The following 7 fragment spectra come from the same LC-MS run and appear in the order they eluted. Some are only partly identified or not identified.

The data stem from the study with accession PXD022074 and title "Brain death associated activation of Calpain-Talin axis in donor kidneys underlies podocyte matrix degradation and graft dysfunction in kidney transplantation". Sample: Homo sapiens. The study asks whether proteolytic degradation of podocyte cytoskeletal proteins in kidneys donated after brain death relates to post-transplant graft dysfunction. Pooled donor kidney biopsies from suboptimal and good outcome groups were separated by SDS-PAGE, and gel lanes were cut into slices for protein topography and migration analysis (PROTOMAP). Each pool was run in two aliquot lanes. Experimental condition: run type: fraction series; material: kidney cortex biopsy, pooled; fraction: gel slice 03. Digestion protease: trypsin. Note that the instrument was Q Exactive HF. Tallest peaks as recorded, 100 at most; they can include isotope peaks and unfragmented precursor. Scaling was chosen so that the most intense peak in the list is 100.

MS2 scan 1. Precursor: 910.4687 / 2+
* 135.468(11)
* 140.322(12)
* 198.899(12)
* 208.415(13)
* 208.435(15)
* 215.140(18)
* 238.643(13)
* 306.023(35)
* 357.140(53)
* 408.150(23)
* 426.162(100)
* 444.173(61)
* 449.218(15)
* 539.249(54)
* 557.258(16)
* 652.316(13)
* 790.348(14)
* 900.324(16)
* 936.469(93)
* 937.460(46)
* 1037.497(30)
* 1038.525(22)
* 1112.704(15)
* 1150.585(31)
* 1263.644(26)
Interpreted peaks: y_4 = 449.218, y_9 = 936.469, y_11 = 1150.585, b_3 = 357.140, b_4 = 444.173, b_5 = 557.258, b_4-H2O = 426.162, b_5-H2O = 539.249, int. IT = 215.140
Call: (ac)-EANSIIITPGYGLC(cam)AAK (40%)

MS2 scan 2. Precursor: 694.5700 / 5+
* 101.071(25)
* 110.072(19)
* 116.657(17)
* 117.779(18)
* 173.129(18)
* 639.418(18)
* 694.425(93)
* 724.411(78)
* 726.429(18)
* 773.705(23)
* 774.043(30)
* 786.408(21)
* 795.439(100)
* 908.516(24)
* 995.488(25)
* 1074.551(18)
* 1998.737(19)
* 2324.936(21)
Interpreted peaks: y_6 = 724.411, y_7 = 795.439, y_8 = 908.516, b_21 3+ = 773.705, a_2 = 173.129, Q immonium = 101.071, H immonium = 110.072, b_21 3+ isotope = 774.043
Call: TVSHEAEVHAESLQQKLESSQLQIAGLEHLR via the M+1 peak (55%)

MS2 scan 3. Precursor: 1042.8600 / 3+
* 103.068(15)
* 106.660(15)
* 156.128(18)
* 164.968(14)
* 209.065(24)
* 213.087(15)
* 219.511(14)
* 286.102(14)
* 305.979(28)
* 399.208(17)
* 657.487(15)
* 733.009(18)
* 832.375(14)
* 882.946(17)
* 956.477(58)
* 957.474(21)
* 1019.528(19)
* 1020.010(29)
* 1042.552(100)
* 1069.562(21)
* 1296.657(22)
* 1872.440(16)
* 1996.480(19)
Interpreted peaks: y_3 = 399.208, y_8 = 956.477, y_9 = 1069.562, y_18 2+ = 1019.528, y_8 isotope = 957.474
Call: VDC(cam)TWLIQAPDSTVELNILSLDIESHR via the M+2 peak (50%); alternatively VDC(cam)TWLIQAPDSTVELN(deam)ILSLDIESHR via the M+1 peak (5%)
Deamidation and a 13C precursor both add about 1 Da.

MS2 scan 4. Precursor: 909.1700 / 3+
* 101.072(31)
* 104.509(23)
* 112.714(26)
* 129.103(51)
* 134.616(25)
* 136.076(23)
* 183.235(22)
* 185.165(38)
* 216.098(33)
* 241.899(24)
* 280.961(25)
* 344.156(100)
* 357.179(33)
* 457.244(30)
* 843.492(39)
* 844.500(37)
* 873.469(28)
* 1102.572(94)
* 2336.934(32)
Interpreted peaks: y_7 = 873.469, y_9 = 1102.572, b_2 = 216.098, b_3 = 344.156, b_4 = 457.244, y_1-H2O = 129.103, int. LQD = 357.179, Q immonium = 101.072
Call: TNQLLQDIKLLENVTQEQNELLK via the M+1 peak (55%)

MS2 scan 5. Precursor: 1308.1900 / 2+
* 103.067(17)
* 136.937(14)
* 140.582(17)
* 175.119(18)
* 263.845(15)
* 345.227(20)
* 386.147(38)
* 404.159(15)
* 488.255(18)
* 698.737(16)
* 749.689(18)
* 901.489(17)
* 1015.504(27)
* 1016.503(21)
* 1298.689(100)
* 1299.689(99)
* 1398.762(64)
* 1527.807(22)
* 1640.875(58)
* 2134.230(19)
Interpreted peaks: y_1 = 175.119, y_3 = 345.227, y_9 = 1015.504, y_12 = 1298.689, b_5 = 404.159, b_5-H2O = 386.147, y_9 isotope = 1016.503, y_12 isotope = 1299.689
Call: SMGGAVSAAELLEVGILDEQAVQGLR via the M+2 peak (45%); alternatively SMGGAVSAAELLEVGILDEQAVQ(deam)GLR via the M+1 peak (10%); alternatively SMGGAVSAAELLEVGILDEQ(deam)AVQGLR via the M+1 peak (5%)
Deamidation and a 13C precursor both add about 1 Da.

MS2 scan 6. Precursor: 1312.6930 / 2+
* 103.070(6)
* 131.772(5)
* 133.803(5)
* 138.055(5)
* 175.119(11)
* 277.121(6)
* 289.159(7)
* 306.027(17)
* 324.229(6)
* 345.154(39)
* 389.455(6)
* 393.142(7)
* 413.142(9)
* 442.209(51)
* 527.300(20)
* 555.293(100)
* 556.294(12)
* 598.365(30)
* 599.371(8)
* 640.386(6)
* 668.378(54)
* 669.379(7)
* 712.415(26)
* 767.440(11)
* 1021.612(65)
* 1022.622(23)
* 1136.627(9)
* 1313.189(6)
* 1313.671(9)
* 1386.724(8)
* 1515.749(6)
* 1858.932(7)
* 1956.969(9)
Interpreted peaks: y_1 = 175.119, y_2 = 289.159, y_5 = 598.365, y_6 = 712.415, y_9 = 1021.612, y_10 = 1136.627, y_12 = 1386.724, y_13 = 1515.749, y_17 = 1956.969, b_3 = 345.154, b_4 = 442.209, b_5 = 555.293, b_6 = 668.378, b_7 = 767.440, int. PLL = 324.229, b_5 isotope = 556.294, y_5 isotope = 599.371, b_6 isotope = 669.379, y_9 isotope = 1022.622
Call: (+26)-FGNPLLVQDVESYDPVLNPVLNR (90%)
Theoretical neutral mass: 2623.3646 Da
Order not fixed by the main ion series: F1-N3, Q8-V10, S12-Y13, P15-L17, P19-L21

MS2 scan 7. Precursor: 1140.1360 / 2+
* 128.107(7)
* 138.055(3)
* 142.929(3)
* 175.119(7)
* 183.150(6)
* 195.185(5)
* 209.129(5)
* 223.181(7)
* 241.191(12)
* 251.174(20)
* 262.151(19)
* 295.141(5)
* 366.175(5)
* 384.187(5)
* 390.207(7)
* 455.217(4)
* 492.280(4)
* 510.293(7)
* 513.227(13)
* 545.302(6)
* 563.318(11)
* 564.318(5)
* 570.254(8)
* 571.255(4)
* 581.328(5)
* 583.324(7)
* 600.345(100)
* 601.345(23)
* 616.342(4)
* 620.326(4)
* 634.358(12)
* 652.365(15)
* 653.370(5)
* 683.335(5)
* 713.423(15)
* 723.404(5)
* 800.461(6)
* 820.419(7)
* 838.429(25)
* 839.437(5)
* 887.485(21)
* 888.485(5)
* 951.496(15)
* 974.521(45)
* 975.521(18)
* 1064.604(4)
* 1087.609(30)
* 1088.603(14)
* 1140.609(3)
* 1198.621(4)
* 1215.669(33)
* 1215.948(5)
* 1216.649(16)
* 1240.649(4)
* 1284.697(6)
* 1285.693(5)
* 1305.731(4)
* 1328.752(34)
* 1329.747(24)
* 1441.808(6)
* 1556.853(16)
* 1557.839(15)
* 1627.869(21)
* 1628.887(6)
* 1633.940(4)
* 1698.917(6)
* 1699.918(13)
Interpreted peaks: y_1 = 175.119, y_2 = 262.151, y_3 = 390.207, y_5 = 600.345, y_6 = 713.423, y_7 = 800.461, y_8 = 887.485, y_9 = 974.521, y_10 = 1087.609, y_11 = 1215.669, y_12 = 1328.752, y_14 = 1556.853, y_16 = 1698.917, b_5 = 510.293, b_6 = 581.328, b_7 = 652.365, b_8 = 723.404, b_9 = 838.429, b_10 = 951.496, b_11 = 1064.604, b_13 = 1305.731, y_5-NH3 = 583.324, y_11-NH3 = 1198.621, b_2-H2O = 251.174, b_5-H2O = 492.280, b_6-H2O = 563.318, b_7-H2O = 634.358, b_9-H2O = 820.419, a_1 = 128.107, a_2 = 241.191, int. PSAAAD = 513.227, b_6-H2O isotope = 564.318, y_5 isotope = 601.345, b_7 isotope = 653.370, b_9 isotope = 839.437, y_8 isotope = 888.485, y_9 isotope = 975.521, y_10 isotope = 1088.603, y_12 isotope = 1329.747
Call: (ac)-LLGPSAAADILQLSSSLPLQSR (75%)